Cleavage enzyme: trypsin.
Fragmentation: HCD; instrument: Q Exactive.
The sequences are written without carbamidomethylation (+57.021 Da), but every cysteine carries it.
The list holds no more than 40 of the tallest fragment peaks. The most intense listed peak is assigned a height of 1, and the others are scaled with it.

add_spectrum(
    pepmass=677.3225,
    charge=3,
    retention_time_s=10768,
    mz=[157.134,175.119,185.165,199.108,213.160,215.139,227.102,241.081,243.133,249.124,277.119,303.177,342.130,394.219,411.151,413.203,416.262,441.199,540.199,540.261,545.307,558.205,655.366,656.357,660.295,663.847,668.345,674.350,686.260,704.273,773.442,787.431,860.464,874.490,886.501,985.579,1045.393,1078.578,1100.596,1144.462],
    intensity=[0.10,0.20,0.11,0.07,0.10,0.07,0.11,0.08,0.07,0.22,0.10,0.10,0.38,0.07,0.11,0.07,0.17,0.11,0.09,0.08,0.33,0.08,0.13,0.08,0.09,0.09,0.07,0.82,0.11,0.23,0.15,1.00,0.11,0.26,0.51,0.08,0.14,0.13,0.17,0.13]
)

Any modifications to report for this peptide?
No, none to report.

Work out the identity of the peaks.
175.119 [y1], 303.177 [y2], 416.262 [y3], 545.307 [y4], 674.350 [y5], 787.431 [y6], 394.219 [y6²⁺], 886.501 [y7], 985.579 [y8], 1100.596 [y9], 663.847 [y11²⁺], 704.273 [b6], 1045.393 [b9], 1144.462 [b10], 241.081 [b2-H2O], 558.205 [b5-H2O], 686.260 [b6-H2O], 185.165 [int(VI-CO)], 199.108 [int(PE-CO)], 213.160 [int(VI)], 215.139 [int(IE-CO)], 227.102 [int(PE)], 243.133 [int(IE)], 342.130 [int(PED)], 441.199 [int(PEDV)]

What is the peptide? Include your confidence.
EESTEQPEDVVIEELQR - very high, 99%

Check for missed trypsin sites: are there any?
It has none.

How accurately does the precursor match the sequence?
The error is -1.5 ppm, given a calculated m/z of 677.3235.

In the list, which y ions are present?
y1, y2, y3, y4, y5, y6, y7, y8, y9 and y11.

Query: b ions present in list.
b6, b9 and b10.